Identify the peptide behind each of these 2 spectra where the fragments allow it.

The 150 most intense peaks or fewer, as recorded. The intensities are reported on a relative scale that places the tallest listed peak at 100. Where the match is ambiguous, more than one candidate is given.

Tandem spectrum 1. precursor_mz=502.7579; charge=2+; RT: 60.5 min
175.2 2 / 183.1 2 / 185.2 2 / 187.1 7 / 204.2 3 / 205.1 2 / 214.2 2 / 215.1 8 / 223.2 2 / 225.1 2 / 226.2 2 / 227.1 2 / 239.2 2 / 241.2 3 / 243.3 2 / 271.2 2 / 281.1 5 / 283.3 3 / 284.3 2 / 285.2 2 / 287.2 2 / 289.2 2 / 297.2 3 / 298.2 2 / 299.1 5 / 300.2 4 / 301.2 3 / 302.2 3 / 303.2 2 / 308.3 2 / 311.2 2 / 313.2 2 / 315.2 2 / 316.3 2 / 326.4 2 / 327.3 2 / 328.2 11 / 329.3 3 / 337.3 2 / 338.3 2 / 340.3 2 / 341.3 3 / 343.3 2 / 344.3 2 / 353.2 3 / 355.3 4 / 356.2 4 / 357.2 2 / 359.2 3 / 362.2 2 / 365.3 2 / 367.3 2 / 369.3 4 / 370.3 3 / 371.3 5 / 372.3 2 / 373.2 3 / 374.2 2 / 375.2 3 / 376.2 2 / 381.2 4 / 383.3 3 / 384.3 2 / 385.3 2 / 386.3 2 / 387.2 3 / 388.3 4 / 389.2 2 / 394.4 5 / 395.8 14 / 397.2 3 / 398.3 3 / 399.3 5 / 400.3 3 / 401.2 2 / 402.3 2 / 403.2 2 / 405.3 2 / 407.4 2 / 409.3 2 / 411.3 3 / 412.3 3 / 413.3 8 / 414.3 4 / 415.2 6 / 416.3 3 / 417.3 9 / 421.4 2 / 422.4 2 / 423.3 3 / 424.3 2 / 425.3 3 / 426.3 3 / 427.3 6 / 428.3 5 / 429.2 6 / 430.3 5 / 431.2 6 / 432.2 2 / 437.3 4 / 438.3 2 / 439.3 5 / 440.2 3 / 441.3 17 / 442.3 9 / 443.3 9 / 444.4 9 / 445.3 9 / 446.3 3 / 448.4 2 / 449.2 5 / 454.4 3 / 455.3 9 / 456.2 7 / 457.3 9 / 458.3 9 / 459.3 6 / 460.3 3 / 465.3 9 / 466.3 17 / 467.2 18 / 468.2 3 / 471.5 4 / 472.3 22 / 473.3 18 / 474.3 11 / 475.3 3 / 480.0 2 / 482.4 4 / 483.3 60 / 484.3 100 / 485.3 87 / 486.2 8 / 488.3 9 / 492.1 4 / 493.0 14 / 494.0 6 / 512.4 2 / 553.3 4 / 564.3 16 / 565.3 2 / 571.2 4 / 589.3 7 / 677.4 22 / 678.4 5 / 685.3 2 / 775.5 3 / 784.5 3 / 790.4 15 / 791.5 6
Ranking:
#1 DVIIADC(pam)GK - tentative
Peak labels:
  204.2 y2
  215.1 b2
  328.2 b3
  395.8 y7²⁺
  423.3 b4-H2O
  441.3 b4
  512.4 b5
  564.3 y5
  565.3 y5 13C
  677.4 y6
  678.4 y6 13C
  790.4 y7
  791.5 y7 13C

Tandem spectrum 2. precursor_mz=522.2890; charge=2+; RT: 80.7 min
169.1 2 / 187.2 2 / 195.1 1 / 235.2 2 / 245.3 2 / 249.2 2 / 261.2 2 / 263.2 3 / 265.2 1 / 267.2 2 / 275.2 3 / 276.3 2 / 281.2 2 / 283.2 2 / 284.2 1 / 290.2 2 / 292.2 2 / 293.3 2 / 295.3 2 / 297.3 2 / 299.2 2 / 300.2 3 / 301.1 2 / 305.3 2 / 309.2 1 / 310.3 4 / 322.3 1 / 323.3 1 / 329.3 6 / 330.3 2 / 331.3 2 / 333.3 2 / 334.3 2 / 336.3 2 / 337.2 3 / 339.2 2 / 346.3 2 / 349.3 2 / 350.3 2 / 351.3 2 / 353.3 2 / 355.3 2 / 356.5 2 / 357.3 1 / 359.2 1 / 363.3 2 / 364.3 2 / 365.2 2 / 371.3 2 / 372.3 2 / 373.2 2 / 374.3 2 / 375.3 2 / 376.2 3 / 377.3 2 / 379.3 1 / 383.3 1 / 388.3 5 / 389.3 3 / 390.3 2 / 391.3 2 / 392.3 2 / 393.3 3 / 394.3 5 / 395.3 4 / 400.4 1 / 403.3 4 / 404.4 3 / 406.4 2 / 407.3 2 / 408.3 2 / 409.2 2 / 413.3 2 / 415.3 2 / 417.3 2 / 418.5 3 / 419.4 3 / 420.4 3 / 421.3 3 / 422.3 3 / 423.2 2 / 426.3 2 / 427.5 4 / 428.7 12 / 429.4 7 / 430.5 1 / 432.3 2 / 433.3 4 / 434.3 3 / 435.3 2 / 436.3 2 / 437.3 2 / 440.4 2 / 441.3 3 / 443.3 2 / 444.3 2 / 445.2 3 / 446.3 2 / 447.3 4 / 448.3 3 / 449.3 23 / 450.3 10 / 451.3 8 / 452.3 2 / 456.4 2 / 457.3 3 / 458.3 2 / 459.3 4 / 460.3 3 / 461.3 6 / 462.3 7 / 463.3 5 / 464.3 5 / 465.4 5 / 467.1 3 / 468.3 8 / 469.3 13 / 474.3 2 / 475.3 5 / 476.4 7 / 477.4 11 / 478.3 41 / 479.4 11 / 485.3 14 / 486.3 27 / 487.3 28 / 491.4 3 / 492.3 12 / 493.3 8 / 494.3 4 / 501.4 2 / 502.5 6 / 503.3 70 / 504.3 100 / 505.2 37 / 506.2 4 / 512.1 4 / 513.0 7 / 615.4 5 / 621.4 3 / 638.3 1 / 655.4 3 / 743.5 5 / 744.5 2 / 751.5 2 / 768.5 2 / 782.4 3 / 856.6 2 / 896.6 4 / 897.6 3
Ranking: no reliable match

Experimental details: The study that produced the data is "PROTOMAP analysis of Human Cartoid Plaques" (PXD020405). Material from Homo sapiens was analysed. Sample conditions: material: carotid atherosclerotic plaque tissue; clinical group: carotid atherosclerosis; method: SDS-PAGE in-gel tryptic digest, label-free LC-MS/MS; fraction: gel band 22. Digestion protease: trypsin. Fragmentation was carried out by CID. The fragment scans are low resolution (about ±0.5 m/z).